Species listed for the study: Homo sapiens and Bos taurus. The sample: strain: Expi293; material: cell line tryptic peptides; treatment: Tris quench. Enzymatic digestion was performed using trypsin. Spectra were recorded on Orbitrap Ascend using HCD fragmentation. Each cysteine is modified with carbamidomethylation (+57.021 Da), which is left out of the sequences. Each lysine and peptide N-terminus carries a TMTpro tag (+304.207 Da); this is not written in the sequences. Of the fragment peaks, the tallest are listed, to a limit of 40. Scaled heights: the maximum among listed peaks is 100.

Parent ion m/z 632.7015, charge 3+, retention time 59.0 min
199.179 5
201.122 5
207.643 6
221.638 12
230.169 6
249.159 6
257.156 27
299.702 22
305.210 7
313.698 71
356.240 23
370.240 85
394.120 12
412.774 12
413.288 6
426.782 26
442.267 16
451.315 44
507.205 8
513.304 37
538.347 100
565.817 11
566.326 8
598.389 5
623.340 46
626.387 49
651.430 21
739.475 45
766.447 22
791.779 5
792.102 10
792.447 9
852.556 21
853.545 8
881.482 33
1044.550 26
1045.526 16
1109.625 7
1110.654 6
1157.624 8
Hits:
1. HALIIYDDLSK | 99%
PTMs: only the fixed ones
Molecular formula: C75[13C]14H144N16[15N]4O24
Calculated monoisotopic mass: 1895.1013 Da
Share of listed intensity explained: 83%
Bonds covered: 10 of 10
Order not fixed by the main ion series: none
Annotation: 201.122 -> internal LS; 221.638 -> b1^2; 257.156 -> b2^2; 305.210 -> cleaved tag; 313.698 -> b3^2; 370.240 -> b4^2; 394.120 -> internal YDD; 426.782 -> b5^2; 442.267 -> b1; 451.315 -> y1; 507.205 -> internal IYDD; 513.304 -> b2; 538.347 -> y2; 565.817 -> b7^2; 598.389 -> a3; 623.340 -> b8^2; 626.387 -> b3; 651.430 -> y3; 739.475 -> b4; 766.447 -> y4; 852.556 -> b5; 881.482 -> y5; 1044.550 -> y6; 1157.624 -> y7